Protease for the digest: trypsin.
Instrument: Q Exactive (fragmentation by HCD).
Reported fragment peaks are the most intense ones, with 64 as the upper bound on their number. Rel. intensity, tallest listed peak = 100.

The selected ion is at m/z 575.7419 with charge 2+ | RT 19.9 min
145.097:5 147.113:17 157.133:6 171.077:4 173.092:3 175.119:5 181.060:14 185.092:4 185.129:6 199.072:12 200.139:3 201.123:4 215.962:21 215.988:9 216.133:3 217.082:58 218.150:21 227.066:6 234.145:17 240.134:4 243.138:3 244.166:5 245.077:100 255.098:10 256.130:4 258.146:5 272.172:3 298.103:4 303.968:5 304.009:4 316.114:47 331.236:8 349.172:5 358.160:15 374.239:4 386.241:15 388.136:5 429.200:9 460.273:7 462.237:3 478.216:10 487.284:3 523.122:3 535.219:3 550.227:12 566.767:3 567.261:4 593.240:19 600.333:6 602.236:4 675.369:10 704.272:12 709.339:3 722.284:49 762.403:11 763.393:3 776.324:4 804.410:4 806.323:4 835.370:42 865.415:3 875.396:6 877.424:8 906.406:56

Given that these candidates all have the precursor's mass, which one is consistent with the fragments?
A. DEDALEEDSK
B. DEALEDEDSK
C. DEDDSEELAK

Answer: B
Match counts for b and y ions: 6 for A, 11 for B and 6 for C.

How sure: high
Fragment assignments: y1 147.11, y2 234.15, y3 349.17, y4 478.22, y5 593.24, y6 722.28, y7 835.37, y8 906.41, b2 245.08, b3 316.11, b4 429.20, y2-H2O 216.13, y6-H2O 704.27, b2-H2O 227.07, b3-H2O 298.10, a2 217.08, internal AL-CO 157.13, internal AL 185.13, internal LED 358.16
Probably co-isolated: RYDDPEVQK/2 at m/z 575.28, with y3 374.24, b4 550.23, y5 600.33, b6 776.32, b7 875.40